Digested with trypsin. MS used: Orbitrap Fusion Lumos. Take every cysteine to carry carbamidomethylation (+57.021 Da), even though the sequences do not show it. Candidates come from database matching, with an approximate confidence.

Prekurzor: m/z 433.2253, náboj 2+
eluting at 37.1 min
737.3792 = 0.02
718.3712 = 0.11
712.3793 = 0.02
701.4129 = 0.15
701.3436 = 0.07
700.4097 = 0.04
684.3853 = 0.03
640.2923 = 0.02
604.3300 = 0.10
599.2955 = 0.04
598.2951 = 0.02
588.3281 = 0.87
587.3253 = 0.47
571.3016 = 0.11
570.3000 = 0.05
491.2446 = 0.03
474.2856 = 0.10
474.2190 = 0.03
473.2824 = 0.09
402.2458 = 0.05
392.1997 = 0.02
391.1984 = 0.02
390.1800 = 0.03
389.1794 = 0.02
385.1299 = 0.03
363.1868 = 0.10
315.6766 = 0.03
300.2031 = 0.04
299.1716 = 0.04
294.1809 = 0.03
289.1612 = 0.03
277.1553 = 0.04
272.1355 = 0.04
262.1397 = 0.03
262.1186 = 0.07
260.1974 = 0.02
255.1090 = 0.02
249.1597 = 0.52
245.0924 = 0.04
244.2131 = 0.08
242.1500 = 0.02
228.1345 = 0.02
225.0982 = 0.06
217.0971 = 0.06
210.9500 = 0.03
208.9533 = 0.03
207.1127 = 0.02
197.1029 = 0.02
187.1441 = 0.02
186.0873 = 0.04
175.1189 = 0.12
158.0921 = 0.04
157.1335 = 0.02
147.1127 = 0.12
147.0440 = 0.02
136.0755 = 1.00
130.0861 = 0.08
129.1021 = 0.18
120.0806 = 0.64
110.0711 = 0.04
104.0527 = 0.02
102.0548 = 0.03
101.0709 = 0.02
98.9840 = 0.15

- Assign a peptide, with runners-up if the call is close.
  FNLQTDK, 99%

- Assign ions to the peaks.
  101.0709  Imm-Q
120.0806  Imm-F
129.1021  y1-H2O+
130.0861  y1-NH3+
147.1127  y1+
245.0924  b2-NH3+
262.1186  b2+
262.1397  y2+
363.1868  y3+
474.2190  y4-NH3+
491.2446  y4+
604.3300  y5+
701.3436  y6-NH3+
718.3712  y6+
Probable co-eluting peptide: YINALNR, 2+, precursor 432.24. Ions: y1+ 175.1189, b2+ 277.1553, y2+ 289.1612, b3+ 391.1984, y3+ 402.2458, y4+ 473.2824, y5+ 587.3253, y6+ 700.4097